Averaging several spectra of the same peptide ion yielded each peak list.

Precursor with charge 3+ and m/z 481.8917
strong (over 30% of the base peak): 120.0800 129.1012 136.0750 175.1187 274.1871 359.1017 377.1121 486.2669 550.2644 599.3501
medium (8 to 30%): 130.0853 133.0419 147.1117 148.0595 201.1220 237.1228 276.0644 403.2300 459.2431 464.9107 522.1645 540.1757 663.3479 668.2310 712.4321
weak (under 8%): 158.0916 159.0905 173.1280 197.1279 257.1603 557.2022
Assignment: C(cam)DTYQLIM(ox)EVR - 99%
PTMs: carbamidomethylation on C1 and oxidation on M8 | Monoisotopic mass: 1442.6534 Da | Explained intensity: 76% | Bond coverage: 9 of 10 | From protein: Desmocollin-1 (DSC1, Q08554) | Residues whose order the peaks leave open: C1-D2
Peak assignments: 133.0419 a(1), 136.0750 Y immonium, 158.0916 y(1)-NH3, 175.1187 y(1), 257.1603 y(2)-NH3, 274.1871 y(2), 276.0644 b(2), 359.1017 b(3)-H2O, 377.1121 b(3), 403.2300 y(3), 486.2669 y(4)-CH4SO, 522.1645 b(4)-H2O, 540.1757 b(4), 550.2644 y(4), 599.3501 y(5)-CH4SO, 663.3479 y(5), 668.2310 b(5), 712.4321 y(6)-CH4SO

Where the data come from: Taxonomy: Homo sapiens. Fragmentation | HCD.